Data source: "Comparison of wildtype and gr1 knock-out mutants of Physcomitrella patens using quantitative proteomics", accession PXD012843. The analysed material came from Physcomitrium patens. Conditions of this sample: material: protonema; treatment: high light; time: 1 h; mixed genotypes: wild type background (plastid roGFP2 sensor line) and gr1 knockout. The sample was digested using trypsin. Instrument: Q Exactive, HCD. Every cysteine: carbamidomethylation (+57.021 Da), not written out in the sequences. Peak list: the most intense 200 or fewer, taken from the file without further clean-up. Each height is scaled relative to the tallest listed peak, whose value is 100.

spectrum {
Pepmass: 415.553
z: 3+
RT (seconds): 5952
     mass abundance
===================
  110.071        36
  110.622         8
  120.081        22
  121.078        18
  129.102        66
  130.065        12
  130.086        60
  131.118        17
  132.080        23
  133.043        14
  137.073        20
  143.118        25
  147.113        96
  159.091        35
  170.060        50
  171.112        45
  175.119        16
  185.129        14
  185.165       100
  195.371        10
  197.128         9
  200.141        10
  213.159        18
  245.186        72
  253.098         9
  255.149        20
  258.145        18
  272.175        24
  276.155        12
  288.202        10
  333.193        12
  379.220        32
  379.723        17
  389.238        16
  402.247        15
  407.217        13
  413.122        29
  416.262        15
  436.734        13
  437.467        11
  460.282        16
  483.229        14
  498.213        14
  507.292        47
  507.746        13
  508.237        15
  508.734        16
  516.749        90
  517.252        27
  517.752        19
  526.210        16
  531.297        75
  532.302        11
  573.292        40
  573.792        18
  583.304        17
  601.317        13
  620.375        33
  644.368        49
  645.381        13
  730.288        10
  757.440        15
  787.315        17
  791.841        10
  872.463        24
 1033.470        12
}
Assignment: VICDHLGFGVK
Assignment confidence: 0.99
Modifications: only the fixed ones
Monoisotopic mass: 1243.6383 Da
Explained intensity: 55%
Backbone bonds with an ion: 7 of 10
Measured neutral mass: 1243.637 Da
Order not fixed by the main ion series: G7-V10
Ions assigned: 110.07 imm H | 120.08 imm F | 129.10 y1-H2O | 130.09 y1-NH3 | 133.04 imm C(cam) | 143.12 LG-CO internal | 147.11 y1 | 171.11 LG internal | 185.17 a2 | 213.16 b2 | 379.22 y7^2+ | 379.72 y7^2+ M+1 | 413.12 CDH internal | 436.73 y8^2+ | 507.29 y5 | 507.75 y9-H2O^2+ | 508.24 y9-NH3^2+ | 516.75 y9^2+ | 517.25 y9^2+ M+1 | 517.75 y9^2+ M+2 | 526.21 ICDH internal | 573.29 y10^2+ | 573.79 y10^2+ M+1 | 620.38 y6 | 757.44 y7 | 872.46 y8